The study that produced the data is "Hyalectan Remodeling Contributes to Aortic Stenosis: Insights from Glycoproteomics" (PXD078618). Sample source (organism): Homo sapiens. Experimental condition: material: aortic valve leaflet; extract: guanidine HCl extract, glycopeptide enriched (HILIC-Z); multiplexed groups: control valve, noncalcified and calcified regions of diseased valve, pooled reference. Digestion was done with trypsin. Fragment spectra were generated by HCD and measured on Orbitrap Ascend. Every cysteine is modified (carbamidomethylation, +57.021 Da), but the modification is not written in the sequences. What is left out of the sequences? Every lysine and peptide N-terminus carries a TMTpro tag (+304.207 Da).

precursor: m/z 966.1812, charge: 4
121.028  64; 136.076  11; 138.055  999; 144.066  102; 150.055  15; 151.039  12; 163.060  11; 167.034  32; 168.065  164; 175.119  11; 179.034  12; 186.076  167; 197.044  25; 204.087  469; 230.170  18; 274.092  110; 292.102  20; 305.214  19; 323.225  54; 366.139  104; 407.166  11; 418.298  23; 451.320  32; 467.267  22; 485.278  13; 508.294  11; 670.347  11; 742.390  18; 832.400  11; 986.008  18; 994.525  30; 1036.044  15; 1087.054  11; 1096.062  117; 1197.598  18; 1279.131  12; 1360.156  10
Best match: LAN[+1872.6505]LTQGEDQYYLR picked at isotope +1
P(correct): 90%
PTMs: an N-glycan of composition HexNAc3Hex6NeuAc1 on N3 | Intensity explained: 85% | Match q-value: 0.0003 | Source protein: Clusterin (CLU, P10909) | Position in protein: 372-385 | Species: Homo sapiens | Residues the ladder does not order: A2-D9, Q10-L13
Fragment matches: 136.08 [immonium Y]; 138.06 [HexNAc fragment]; 144.07 [HexNAc fragment]; 168.07 [HexNAc-2H2O]; 175.12 [y(1)+]; 186.08 [HexNAc-H2O]; 204.09 [HexNAc]; 274.09 [NeuAc-H2O]; 292.10 [NeuAc]; 305.21 [cleaved tag]; 366.14 [HexHexNAc]; 418.30 [b(1)+]; 742.39 [y(5)+]; 994.53 [Y0++]; 1096.06 [Y1++]; 1197.60 [Y2++]